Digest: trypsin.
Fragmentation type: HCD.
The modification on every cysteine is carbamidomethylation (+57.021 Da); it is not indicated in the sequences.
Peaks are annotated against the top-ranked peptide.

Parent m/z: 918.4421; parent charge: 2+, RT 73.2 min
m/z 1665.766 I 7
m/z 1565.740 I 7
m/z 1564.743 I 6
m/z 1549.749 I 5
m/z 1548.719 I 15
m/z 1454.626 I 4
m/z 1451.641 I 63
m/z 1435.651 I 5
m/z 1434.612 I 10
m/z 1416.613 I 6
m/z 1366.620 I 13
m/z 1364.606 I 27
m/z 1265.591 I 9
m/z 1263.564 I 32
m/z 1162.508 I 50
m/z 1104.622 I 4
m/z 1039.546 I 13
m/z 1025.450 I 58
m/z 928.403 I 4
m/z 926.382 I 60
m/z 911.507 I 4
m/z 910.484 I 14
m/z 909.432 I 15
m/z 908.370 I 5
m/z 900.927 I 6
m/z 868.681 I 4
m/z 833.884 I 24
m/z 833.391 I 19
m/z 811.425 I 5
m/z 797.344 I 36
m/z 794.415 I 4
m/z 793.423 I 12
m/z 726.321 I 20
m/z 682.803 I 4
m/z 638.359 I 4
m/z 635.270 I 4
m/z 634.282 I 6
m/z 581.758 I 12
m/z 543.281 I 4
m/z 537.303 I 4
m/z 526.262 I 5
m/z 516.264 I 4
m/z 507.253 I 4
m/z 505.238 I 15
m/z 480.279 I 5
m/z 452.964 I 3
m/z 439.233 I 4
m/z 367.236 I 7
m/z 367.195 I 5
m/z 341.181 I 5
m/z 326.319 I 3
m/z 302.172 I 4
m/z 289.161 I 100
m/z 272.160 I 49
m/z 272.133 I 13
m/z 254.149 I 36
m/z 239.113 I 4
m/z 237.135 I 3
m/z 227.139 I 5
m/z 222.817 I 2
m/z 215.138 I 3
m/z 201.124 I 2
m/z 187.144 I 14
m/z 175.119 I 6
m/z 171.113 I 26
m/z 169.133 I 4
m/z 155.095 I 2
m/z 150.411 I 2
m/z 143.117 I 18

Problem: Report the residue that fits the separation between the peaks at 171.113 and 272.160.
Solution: The gap comes to 101.047. The residue that fits is threonine (T), residue mass 101.048.

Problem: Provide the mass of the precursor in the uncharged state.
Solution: It comes to 1834.870 Da, via (m/z − 1.00728) × 2.

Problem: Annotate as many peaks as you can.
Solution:
143.117,a2
171.113,b2
175.119,y1
187.144,int IT-CO
201.124,int IS
215.138,int IT
237.135,int HV
239.113,int TH
254.149,b3-H2O
272.133,y2-NH3
272.160,b3
289.161,y2
302.172,int TIS
367.236,b4-H2O
505.238,y4
581.758,y9++
634.282,y5
682.803,y11++
726.321,y12++
793.423,b8-H2O
797.344,y6
811.425,b8
833.391,y14++
908.370,y7-H2O
909.432,p-H2O++
926.382,y7
1025.450,y8
1039.546,b10
1162.508,y9
1263.564,y10
1364.606,y11
1434.612,y12-NH3
1451.641,y12
1564.743,y13
1565.740,y13 iso1
1665.766,y14

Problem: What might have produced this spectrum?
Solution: GITISTTHVEYETDNR [0.99]

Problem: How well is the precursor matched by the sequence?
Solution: A theoretical m/z of 918.4421 puts the error at 0.0 ppm.

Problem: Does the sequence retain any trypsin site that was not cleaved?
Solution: No missed sites.